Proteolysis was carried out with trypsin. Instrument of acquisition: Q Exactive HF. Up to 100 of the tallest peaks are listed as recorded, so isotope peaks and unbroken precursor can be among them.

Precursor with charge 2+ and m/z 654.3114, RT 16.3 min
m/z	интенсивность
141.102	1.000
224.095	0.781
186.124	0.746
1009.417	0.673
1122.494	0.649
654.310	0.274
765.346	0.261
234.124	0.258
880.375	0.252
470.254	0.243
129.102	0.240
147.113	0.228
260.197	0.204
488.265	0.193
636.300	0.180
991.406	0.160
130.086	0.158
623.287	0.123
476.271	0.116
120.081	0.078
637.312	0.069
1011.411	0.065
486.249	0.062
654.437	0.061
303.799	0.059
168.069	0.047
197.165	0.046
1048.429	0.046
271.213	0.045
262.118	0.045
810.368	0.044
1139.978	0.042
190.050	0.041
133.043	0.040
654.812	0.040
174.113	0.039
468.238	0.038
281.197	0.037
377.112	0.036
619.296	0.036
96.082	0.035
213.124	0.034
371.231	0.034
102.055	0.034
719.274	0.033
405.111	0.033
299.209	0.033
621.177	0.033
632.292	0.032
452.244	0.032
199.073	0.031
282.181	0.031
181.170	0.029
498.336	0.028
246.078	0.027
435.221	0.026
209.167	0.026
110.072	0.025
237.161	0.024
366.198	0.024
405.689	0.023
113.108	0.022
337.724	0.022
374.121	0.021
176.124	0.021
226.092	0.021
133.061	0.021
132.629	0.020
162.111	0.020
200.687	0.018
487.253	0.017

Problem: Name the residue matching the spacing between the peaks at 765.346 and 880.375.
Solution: gap=115.029; residue=aspartate (D); residue mass=115.027

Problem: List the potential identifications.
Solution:
#1 (+57.02)-KLEDEC(+57.02)SELK 0.85
#2 K(+57.02)LEDEC(+57.02)SELK 0.05

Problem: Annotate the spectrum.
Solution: 186.124 (b1) | 1009.417 (y8) | 1122.494 (y9) | 654.310 (prec(2+)) | 765.346 (y6) | 880.375 (y7) | 129.102 (y1-18) | 147.113 (y1) | 260.197 (y2) | 636.300 (y5) | 991.406 (y8-18) | 130.086 (y1-17) | 476.271 (y4) | 1048.429 (b8) | 271.213 (a2) | 133.043 (Imm-C(cam)) | 654.812 (prec(2+)+i) | 281.197 (b2-18) | 377.112 (int(EC(+57.02)S)) | 371.231 (y3-18) | 102.055 (Imm-E) | 405.111 (int(DEC(+57.02))) | 299.209 (b2) | 282.181 (b2-17) | 374.121 (int(EDE))

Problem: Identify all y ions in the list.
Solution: y1, y2, y4, y5, y6, y7, y8 and y9.

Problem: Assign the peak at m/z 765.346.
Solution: The ion y6 gives the peak at m/z 765.346; it corresponds to the last 6 residues (ECSELK), charge 1+.